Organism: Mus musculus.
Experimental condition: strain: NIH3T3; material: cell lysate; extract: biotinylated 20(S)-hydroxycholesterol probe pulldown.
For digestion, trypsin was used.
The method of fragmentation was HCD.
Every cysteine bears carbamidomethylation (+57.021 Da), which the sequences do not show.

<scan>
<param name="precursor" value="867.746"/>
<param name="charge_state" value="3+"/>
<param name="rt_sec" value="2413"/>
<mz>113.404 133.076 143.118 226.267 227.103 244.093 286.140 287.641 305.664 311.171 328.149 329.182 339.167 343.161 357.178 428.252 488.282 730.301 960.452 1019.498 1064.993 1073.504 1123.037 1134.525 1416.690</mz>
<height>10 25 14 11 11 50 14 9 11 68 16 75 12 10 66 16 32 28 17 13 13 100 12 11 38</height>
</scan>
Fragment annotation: 488.282: y4 | 1019.498: y9 | 1134.525: y10 +D | 1416.690: y13 +GPK | 960.452: y17++ | 1073.504: y19++ +PE | 1123.037: y20++ +V | 244.093: b3 +ADG | 357.178: b4 +I | 1064.993: y19-NH3++ | 339.167: b4-H2O | 329.182: a4 | 227.103: internal PE | 286.140: internal DGI | 328.149: internal PET | 730.301: internal PETWTD
Shortlist:
1. ADGIVPETWTDGPKDTSVEDALER, probability 90%
Cleavages seen: 8 of 23
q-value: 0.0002
From protein: Large ribosomal subunit protein uL24m (Mrpl24, Q9CQ06)
Taxon: Mus musculus
Measured neutral mass: 2600.216 Da